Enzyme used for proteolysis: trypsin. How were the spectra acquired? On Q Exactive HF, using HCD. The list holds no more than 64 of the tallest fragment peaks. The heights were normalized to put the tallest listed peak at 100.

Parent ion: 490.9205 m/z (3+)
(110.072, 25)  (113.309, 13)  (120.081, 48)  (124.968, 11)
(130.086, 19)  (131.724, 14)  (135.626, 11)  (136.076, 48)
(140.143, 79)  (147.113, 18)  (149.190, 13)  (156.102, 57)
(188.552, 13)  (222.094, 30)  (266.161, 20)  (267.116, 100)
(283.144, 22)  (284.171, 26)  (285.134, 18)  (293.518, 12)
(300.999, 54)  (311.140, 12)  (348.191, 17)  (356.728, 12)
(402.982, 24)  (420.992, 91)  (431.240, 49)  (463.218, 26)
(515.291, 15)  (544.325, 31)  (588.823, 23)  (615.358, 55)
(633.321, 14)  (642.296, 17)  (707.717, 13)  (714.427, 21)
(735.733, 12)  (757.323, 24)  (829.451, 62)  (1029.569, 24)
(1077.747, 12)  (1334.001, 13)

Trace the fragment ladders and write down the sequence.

The precursor ion (m/z 490.9205, charge 3+) has a neutral mass of 1469.740 Da.

The y ions, taken from the C-terminus, build up from water plus a proton (19.018):
y1 147.113: +128.095 = K
y2 284.171: +137.058 = H
y3 431.240: +147.069 = F
y4 544.325: +113.085 = L/I
y5 615.358: +71.033 = A
y6 714.427: +99.069 = V
y7 829.451: +115.024 = D
y(n) 1029.569: +200.118 = perhaps L/I + S, or T + V (order unknown)
Delta mass, final y ion to intact peptide (MH+): 441.18 = an unresolved gap

b series from the N-terminal end, starting value H+ (1.007):
b(n) 642.296: +641.289 = an unresolved gap
b(n) 757.323: +115.027 = D

Result: [441.18 Da][200.118 Da]DVALFHK, incomplete where a mass is shown. Any L could be I.

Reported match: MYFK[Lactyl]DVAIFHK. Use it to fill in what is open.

441.18 Da is MYF, whose residues add up to 441.172.
200.118 Da is K[Lactyl], whose residues add up to 200.116.
The whole peptide comes to 1469.738 Da, against 1469.740 measured.

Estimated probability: 90%
Annotation: 110.072 is immonium H, 120.081 is immonium F, 130.086 is y1-NH3, 136.076 is immonium Y, 147.113 is y1, 266.161 is y2-H2O, 267.116 is a2, 283.144 is internal-YF-CO, 284.171 is y2, 285.134 is internal-FH, 311.140 is internal-YF, 348.191 is internal-FK[Lactyl], 431.240 is y3, 463.218 is internal-FK[Lactyl]D, 515.291 is y8++, 544.325 is y4, 588.823 is y9++, 615.358 is y5, 642.296 is b4, 714.427 is y6, 757.323 is b5, 829.451 is y7, 1029.569 is y8